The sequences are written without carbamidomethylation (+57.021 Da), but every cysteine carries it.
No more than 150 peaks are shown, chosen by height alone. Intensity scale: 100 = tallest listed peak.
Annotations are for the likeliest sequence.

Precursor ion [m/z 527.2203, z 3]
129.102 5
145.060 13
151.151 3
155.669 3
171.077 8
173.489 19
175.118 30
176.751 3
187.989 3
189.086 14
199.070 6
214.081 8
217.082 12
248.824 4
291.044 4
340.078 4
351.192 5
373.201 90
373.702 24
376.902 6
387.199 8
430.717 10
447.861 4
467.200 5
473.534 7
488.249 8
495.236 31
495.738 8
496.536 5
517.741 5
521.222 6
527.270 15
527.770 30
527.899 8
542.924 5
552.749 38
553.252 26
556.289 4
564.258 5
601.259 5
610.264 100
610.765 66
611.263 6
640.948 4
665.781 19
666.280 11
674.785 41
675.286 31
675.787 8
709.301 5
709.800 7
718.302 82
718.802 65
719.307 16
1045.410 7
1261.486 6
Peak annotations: 175.118 [y1 +R], 387.199 [y3 +PD], 488.249 [y4 +T], 373.201 [y6(2+) +TR], 430.717 [y7(2+) +D], 495.236 [y8(2+) +E], 552.749 [y9(2+) +D], 610.264 [y10(2+) +D], 674.785 [y11(2+) +E], 718.302 [y12(2+) +S], 145.060 [b2 +GS], 601.259 [y10-H2O(2+)], 665.781 [y11-H2O(2+)], 709.301 [y12-H2O(2+)], 214.081 [b3-H2O], 521.222 [precursor-H2O(3+)], 189.086 [SE-CO internal], 199.070 [SE-H2O internal], 217.082 [SE internal], 373.702 [y6(2+) iso1], 495.738 [y8(2+) iso1], 553.252 [y9(2+) iso1], 610.765 [y10(2+) iso1], 611.263 [y10(2+) iso2], 666.280 [y11-H2O(2+) iso1], 675.286 [y11(2+) iso1], 675.787 [y11(2+) iso2], 709.800 [y12-H2O(2+) iso1], 718.802 [y12(2+) iso1], 719.307 [y12(2+) iso2]
ID: GSSEDDEDTRTPDR [almost certain]
Mods: none | Molecular formula: C59H94N20O31 | Mass error: -0.2 ppm | Matched intensity: 82% | Backbone bonds with an ion: 10 of 13 | Protein: LEM domain-containing protein 2 (Lemd2, Q6DVA0) | Protein positions: 148-161 | Taxon: Mus musculus | Neutral mass: 1578.639 Da

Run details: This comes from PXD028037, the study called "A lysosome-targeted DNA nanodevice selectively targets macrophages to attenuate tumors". Organism: Mus musculus. Digestion: trypsin. Note that the data were acquired on Orbitrap Fusion Lumos with HCD fragmentation.